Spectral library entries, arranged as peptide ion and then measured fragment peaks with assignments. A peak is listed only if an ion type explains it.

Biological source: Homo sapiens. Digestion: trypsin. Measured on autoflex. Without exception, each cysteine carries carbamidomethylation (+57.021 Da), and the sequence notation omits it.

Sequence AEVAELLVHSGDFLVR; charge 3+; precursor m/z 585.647
- 314.168 <25> <internal AEL>
- 427.252 <55> <internal AELL>
- 456.735 <24> <y8-H2O²⁺>
- 465.737 <24> <y8²⁺>
- 515.281 <23> <y9²⁺>
- 649.355 <7> <y5>
- 684.369 <11> <y12-NH3²⁺>
- 692.881 <45> <y12²⁺>
- 706.393 <19> <y6>
- 728.400 <81> <y13²⁺>
- 777.928 <18> <y14²⁺>
- 793.418 <51> <y7>
- 912.469 <28> <y8-H2O>
- 930.482 <100> <y8>
- 1029.552 <12> <y9>
- 1142.623 <26> <y10>
- 1455.777 <7> <y13>
Estimated confidence: secure

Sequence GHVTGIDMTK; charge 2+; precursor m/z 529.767
- 294.154 <15> <b3>
- 494.221 <13> <y4>
- 501.264 <20> <y9²⁺>
- 607.320 <14> <y5>
- 662.337 <19> <b7-H2O>
- 664.331 <39> <y6>
- 680.333 <33> <b7>
- 765.379 <76> <y7>
- 846.428 <38> <y8-H2O>
- 864.452 <100> <y8>
Estimated confidence: secure